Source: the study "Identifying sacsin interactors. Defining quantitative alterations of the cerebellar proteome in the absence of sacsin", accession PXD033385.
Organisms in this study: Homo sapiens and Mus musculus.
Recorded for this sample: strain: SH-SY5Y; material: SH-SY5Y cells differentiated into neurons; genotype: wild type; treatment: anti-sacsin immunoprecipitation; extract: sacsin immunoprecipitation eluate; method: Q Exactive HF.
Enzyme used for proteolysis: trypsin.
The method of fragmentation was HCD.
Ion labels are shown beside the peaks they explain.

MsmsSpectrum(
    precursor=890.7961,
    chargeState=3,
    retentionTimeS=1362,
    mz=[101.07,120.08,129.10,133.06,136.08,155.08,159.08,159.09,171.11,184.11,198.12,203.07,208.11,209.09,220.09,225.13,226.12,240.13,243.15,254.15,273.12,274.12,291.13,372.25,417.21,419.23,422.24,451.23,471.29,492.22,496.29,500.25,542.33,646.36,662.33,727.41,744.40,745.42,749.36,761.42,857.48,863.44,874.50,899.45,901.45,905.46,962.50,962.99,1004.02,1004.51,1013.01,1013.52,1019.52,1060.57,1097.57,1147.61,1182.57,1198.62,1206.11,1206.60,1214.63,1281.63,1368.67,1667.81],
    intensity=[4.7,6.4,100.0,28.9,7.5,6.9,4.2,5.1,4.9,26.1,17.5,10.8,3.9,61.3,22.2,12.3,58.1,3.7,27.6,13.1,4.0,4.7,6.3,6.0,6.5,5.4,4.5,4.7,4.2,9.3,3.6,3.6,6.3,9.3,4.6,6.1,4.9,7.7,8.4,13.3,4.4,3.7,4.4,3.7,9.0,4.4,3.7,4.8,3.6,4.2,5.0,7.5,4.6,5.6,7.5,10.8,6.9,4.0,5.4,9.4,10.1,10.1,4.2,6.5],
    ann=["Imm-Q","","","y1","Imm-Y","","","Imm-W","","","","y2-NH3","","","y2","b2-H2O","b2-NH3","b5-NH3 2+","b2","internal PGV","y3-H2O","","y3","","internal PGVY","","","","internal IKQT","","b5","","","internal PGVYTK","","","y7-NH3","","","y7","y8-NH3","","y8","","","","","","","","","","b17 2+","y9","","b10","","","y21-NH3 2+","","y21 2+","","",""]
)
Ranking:
1. NKPGVYTKVC[Carbamidomethyl]NYVSWIKQTIASN | 90%
Calculated monoisotopic mass: 2669.3636 Da
Error: +1.1 ppm
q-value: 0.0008
Source protein: Serine protease 1 (PRSS1, P00760)
Location: 224-246
Organism: Bos taurus